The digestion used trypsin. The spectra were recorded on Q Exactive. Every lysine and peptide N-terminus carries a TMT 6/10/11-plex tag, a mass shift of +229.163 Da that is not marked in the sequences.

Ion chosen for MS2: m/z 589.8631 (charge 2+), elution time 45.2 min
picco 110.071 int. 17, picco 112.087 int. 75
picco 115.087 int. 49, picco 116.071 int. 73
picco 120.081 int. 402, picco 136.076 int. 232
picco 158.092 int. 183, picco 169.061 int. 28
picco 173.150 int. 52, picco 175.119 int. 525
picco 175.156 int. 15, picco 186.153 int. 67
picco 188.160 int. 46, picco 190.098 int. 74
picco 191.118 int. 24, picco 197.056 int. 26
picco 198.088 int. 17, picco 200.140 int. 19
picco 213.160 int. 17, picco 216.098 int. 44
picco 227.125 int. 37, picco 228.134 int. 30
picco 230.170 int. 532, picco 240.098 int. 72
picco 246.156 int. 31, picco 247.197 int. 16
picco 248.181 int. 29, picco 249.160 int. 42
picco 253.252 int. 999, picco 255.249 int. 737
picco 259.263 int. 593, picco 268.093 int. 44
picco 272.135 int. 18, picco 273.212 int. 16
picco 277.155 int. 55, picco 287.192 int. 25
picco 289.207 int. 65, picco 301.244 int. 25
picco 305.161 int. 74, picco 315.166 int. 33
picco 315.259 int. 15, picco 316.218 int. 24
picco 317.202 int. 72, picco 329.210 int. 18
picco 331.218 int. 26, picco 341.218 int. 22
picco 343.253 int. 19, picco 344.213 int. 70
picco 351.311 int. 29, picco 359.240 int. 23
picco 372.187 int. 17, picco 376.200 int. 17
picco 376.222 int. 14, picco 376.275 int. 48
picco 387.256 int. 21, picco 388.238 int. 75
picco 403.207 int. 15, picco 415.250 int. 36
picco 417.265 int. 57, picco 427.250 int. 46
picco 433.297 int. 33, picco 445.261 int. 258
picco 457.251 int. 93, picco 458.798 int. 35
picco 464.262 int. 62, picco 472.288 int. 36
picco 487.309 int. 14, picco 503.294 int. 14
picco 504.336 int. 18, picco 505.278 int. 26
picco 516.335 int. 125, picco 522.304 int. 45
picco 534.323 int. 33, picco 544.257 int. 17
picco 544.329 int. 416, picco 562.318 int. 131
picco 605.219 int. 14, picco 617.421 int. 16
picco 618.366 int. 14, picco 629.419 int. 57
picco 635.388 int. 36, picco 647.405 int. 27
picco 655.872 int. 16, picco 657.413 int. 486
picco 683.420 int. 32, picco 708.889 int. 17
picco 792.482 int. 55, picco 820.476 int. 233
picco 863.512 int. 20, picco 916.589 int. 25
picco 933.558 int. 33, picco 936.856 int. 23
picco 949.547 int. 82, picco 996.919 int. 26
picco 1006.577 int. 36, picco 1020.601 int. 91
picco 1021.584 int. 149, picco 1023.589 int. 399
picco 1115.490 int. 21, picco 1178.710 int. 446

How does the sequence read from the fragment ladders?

With a charge of 2+, the precursor at m/z 589.8631 amounts to 1177.712 Da as a neutral molecule.

y series, read from the C-terminus, starting from water plus a proton (19.018):
y1 175.119: +156.101 = R
y2 246.156: +71.037 = A
y3 359.240: +113.084 = L/I
y4 522.304: +163.064 = Y
y5 635.388: +113.084 = L/I
From the last y ion up to MH+: 543.33 = residues not identified by this step

b series, N-terminal end first, starting from the mass of a proton (1.007):
b1 317.202: +316.195 = S with the terminal +229.16
b2 445.261: +128.059 = Q
b3 544.329: +99.068 = V
b4 657.413: +113.084 = L/I
b5 820.476: +163.063 = Y
b6 933.558: +113.082 = L/I
What remains between the final b ion and the whole peptide (MH+, less water)? 227.15 = possibly A + R (order not shown)

Assigned peptide SQVLYLAR, theoretical mass 1177.702 Da. These steps cannot tell L from I.

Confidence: good
Identified fragments:
mz,ion
112.087,Imm-R-NH3
136.076,Imm-Y
158.092,y1-NH3
175.119,y1
230.170,intact tag
246.156,y2
289.207,a1
317.202,b1
341.218,internal-QVL
359.240,y3
376.222,internal-VLY
417.265,a2
427.250,b2-H2O
445.261,b2
505.278,y4-NH3
516.335,a3
522.304,y4
544.329,b3
618.366,y5-NH3
629.419,a4
635.388,y5
657.413,b4
792.482,a5
820.476,b5
933.558,b6
1178.710,prec